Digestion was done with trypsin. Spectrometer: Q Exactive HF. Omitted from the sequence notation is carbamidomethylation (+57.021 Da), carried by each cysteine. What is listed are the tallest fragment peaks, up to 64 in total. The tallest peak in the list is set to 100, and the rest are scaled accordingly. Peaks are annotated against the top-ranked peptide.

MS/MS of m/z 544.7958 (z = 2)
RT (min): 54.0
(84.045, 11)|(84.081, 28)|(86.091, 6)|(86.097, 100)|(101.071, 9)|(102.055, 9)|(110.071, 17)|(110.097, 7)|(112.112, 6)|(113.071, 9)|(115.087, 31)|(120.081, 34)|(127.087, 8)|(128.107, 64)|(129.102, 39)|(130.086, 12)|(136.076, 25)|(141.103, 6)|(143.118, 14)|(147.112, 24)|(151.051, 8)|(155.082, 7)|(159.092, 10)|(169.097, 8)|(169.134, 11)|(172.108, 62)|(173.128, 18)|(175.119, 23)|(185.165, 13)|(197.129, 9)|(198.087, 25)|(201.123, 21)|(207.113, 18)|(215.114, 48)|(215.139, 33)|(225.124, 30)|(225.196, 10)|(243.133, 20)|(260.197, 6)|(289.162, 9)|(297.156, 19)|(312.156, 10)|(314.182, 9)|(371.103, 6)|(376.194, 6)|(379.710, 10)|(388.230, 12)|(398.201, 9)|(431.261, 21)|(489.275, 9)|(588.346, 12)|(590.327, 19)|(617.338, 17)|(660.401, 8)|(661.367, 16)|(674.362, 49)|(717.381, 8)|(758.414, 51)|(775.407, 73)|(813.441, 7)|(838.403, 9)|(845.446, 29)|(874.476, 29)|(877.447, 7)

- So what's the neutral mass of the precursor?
  It comes to 1087.577 Da, via (m/z − 1.00728) × 2.

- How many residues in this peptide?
  Number of residues: 10.

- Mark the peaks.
  m/z 84.081: immonium K-NH3
m/z 86.097: immonium L/I
m/z 129.102: y1-H2O
m/z 130.086: y1-NH3
m/z 147.112: y1
m/z 159.092: immonium W
m/z 198.087: b2-NH3
m/z 215.114: b2
m/z 260.197: y2
m/z 297.156: b3-NH3
m/z 314.182: b3
m/z 398.201: b4-NH3
m/z 431.261: y4
m/z 617.338: y5
m/z 674.362: y6
m/z 775.407: y7
m/z 874.476: y8

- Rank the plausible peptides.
  GR[+0.9840]VTGWGNLK (0.90)

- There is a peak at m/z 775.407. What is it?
  The m/z 775.407 peak is y7, meaning the last 7 residues (TGWGNLK), charge 1+.

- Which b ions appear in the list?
  b2 and b3.